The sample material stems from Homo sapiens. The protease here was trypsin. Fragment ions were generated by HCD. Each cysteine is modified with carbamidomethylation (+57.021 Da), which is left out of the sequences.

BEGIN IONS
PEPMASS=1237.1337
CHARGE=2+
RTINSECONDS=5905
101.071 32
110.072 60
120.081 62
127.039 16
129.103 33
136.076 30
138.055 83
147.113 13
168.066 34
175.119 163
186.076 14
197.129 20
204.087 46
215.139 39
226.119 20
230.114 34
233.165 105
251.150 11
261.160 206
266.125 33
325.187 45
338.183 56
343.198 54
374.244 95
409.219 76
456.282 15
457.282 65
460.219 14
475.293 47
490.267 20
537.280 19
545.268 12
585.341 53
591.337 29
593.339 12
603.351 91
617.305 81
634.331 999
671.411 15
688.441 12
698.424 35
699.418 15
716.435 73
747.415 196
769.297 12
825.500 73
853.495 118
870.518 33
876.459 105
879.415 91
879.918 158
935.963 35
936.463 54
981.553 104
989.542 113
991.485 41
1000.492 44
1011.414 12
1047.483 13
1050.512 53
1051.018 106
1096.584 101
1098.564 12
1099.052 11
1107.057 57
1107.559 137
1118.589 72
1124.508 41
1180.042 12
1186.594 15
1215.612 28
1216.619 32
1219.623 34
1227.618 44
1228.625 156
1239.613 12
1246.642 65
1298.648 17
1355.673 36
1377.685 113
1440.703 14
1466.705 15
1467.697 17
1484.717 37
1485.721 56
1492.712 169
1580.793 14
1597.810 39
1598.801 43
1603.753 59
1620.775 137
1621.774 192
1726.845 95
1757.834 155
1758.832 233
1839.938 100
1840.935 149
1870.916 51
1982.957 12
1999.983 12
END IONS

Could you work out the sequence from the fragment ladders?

From precursor m/z 1237.1337 and charge 2+, the neutral mass comes to 2472.253 Da.

y ladder (C-terminus first), start = water + proton (19.018):
y1 175.119: +156.101 = R
y2 338.183: +163.064 = Y
y3 409.219: +71.036 = A
y4 537.280: +128.061 = Q
y5 634.331: +97.051 = P
y6 747.415: +113.084 = L/I
y7 876.459: +129.044 = E
y8 989.542: +113.083 = L/I
y9 1118.589: +129.047 = E
y10 1246.642: +128.053 = Q
y11 1377.685: +131.043 = M
y12 1492.712: +115.027 = D
y13 1620.775: +128.063 = Q
y14 1757.834: +137.059 = H
y15 1870.916: +113.082 = L/I
Final y -> MH+: 602.34 = a gap of unknown composition

For the b series, read from the N-terminus and start from a proton (1.007):
b2 261.160: +260.153 = possibly F + L/I (order not shown)
b3 374.244: +113.084 = L/I
b4 475.293: +101.049 = T
b5 603.351: +128.058 = Q
b6 716.435: +113.084 = L/I
b7 853.495: +137.060 = H
b8 981.553: +128.058 = Q
b9 1096.584: +115.031 = D
b10 1227.618: +131.034 = M
b11 1355.673: +128.055 = Q
b12 1484.717: +129.044 = E
b13 1597.810: +113.093 = L/I
b14 1726.845: +129.035 = E
b15 1839.938: +113.093 = L/I

Putting the steps together: {260.153}LTQLHQDMQELELPQAYR. This is not a full sequence. I and L are not distinguished.

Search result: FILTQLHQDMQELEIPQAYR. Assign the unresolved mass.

260.153 = FI (calculated 260.152)
The whole peptide comes to 2472.247 Da, against 2472.253 measured.

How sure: high
Ions assigned: y5 at 634.331, y14 isotope at 1758.832, b2 at 261.160, y6 at 747.415, y13 isotope at 1621.774, y12 at 1492.712, y1 at 175.119, y14(2+) isotope at 879.918, precursor-NH3(2+) at 1228.625, y14 at 1757.834, b15 isotope at 1840.935, y18(2+) isotope at 1107.559, y13 at 1620.775, b7 at 853.495, y11 at 1377.685, y8 at 989.542, y17(2+) isotope at 1051.018, y7 at 876.459, a2 at 233.165, b8 at 981.553, b9 at 1096.584, b15 at 1839.938, b3 at 374.244, b14 at 1726.845, y14(2+) at 879.415, b5 at 603.351, y5-NH3 at 617.305, y3 at 409.219, a7 at 825.500, b6 at 716.435, y9 at 1118.589, y10 at 1246.642, b4-H2O at 457.282, Imm-F at 120.081, Imm-H at 110.072, y13-NH3 at 1603.753, y18(2+) at 1107.057, y2 at 338.183, b12 isotope at 1485.721, int LTQ at 343.198, y15(2+) isotope at 936.463, b5-H2O at 585.341, y17(2+) at 1050.512, y15 at 1870.916, b4 at 475.293, int LTQ-H2O at 325.187, b10 at 1227.618, b13 isotope at 1598.801, y16-NH3(2+) at 991.485, int LT at 215.139, b13 at 1597.810, b12 at 1484.717, b11 at 1355.673, y15(2+) at 935.963, b6-H2O at 698.424, int TQ at 230.114, int HQ at 266.125, Imm-Q at 101.071, Imm-Y at 136.076, int LT-H2O at 197.129, int PQ at 226.119, y4 at 537.280, b12-NH3 at 1467.697, int ILTQ at 456.282, b12-H2O at 1466.705, int PQAY at 460.219, b13-NH3 at 1580.793, a6 at 688.441, int LH at 251.150